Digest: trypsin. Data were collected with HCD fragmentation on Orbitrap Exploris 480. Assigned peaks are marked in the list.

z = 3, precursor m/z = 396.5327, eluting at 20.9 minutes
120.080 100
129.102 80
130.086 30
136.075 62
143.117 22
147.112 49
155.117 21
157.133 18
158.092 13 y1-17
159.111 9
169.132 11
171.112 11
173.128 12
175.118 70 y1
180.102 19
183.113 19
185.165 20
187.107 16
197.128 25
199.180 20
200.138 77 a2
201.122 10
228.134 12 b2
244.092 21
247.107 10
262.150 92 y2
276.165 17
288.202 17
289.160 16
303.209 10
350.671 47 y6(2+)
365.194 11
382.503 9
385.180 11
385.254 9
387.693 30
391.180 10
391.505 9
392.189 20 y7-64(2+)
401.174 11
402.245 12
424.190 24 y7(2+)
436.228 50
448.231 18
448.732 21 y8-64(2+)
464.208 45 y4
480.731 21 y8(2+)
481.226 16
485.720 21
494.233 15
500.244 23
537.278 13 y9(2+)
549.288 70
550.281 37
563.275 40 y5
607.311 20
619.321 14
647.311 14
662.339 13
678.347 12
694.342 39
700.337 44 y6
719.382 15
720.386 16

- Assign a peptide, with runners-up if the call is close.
  #1 NLLM(+15.99)HVSDSR (99%)

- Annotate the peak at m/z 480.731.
  That's y8(2+) at m/z 480.731, in other words the last 8 residues (LMHVSDSR), charge 2+.

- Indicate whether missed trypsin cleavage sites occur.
  No site was missed.

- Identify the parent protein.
  Beta-catenin-like protein hmp-2 (hmp-2, O44326), residues 189 to 198.

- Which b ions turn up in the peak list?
  b2.